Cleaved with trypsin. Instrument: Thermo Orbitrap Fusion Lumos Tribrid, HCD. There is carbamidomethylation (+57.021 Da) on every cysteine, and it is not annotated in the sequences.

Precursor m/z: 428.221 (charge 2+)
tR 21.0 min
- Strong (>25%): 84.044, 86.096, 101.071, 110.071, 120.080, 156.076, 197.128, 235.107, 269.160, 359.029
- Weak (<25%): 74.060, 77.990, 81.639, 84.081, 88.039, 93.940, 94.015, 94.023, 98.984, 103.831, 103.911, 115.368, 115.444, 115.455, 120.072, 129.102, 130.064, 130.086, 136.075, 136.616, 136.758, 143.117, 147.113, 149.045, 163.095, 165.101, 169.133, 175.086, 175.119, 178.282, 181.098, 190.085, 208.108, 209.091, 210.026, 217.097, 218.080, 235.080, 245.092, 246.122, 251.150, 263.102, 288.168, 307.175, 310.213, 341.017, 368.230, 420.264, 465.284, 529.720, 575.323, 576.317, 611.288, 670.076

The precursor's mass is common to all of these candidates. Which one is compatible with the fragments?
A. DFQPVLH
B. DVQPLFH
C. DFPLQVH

A

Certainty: good, 95%
Fragment annotation: 84.044 imm(Q-NH3), 86.096 imm(L/I), 88.039 a1, 101.071 imm(Q), 110.071 imm(H), 120.080 imm(F), 156.076 y1, 169.133 PV-CO internal, 197.128 PV internal, 235.107 a2, 245.092 b2-H2O, 251.150 y2-H2O, 263.102 b2, 269.160 y2, 310.213 PVL internal, 368.230 y3, 465.284 y4, 576.317 y5-NH3